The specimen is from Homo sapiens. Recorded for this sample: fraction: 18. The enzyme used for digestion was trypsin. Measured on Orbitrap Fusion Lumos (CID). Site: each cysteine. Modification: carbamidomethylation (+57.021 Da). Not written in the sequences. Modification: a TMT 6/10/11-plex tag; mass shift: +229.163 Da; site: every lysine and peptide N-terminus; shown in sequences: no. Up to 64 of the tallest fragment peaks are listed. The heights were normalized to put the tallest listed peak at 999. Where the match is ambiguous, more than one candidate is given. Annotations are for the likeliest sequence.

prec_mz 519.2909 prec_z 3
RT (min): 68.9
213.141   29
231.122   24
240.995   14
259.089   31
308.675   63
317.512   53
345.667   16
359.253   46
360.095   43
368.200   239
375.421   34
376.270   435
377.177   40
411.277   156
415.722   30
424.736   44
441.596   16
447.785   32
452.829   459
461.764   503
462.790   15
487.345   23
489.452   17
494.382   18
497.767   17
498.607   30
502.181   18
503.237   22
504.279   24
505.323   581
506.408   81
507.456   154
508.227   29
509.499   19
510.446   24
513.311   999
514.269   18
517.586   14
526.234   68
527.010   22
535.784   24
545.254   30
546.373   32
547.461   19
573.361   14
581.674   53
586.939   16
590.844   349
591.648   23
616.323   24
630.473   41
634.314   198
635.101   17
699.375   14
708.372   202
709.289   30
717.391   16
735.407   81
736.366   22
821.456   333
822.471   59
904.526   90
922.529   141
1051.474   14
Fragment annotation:
y1 +K: 376.270
y2 +E: 505.323
y4 +TE: 735.407
y4^2: 368.200
y5^2 +L: 424.736
b4: 708.372
b5 +L: 821.456
b6 +T: 922.529
y1-NH3: 359.253
y3-H2O: 616.323
y3-H2O^2: 308.675
y4-H2O: 717.391
y6-NH3^2: 497.767
b6-H2O: 904.526
b5 13C: 822.471
Leading candidate: DVTYLTEEK, firm, 98%
PTMs: only the fixed ones
Molecular formula: C64[13C]8H116N12[15N]2O23
Theoretical neutral mass: 1554.8547 Da
Precursor mass error: -2.4 ppm
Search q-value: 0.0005
Source protein: Ubiquitin-protein ligase E3A (UBE3A, Q05086)
Protein positions: 124-132
Residues the ladder does not order: D1-Y4